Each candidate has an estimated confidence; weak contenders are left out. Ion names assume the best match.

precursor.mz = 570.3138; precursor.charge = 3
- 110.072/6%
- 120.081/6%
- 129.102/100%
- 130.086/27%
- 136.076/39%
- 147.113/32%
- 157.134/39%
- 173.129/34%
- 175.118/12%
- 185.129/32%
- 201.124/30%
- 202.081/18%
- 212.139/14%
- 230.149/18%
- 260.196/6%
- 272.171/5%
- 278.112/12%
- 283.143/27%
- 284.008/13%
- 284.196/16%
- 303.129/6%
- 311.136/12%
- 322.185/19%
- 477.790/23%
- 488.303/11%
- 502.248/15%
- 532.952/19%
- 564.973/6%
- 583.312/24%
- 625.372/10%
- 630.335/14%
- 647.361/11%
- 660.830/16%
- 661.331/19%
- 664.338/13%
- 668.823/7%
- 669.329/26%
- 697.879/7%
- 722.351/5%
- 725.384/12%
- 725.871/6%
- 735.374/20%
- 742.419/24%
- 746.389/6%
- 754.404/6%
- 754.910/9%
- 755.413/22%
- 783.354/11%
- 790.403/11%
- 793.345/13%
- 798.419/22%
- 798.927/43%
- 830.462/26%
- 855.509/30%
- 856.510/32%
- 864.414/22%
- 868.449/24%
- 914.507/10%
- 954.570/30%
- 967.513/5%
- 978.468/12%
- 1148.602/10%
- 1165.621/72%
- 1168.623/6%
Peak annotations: 147.113 y1+; 260.196 y2+; 488.303 y4+; 625.372 y5+; 754.404 y6+; 868.449 y7+; 967.513 y8+; 1165.621 y10+; 583.312 y10++; 647.361 y11++; 697.879 y12++; 754.910 y13++; 798.419 y14++; 201.124 b2+; 742.419 b7+; 668.823 b12++; 725.384 b13++; 129.102 y1-H2O+; 130.086 y1-NH3+; 1148.602 y10-NH3+; 746.389 y13-NH3++; 173.129 a2+; 303.129 internal-SNT; 110.072 imm. H
Peptide: LSNTKPTVNEHDLLK, near certain
Calculated monoisotopic mass: 1707.9155 Da
Explained intensity: 41%
Species: Homo sapiens
Residues the ladder does not order: P6-T7

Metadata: The biological source of the sample is Homo sapiens. MS/MS fragmentation: HCD.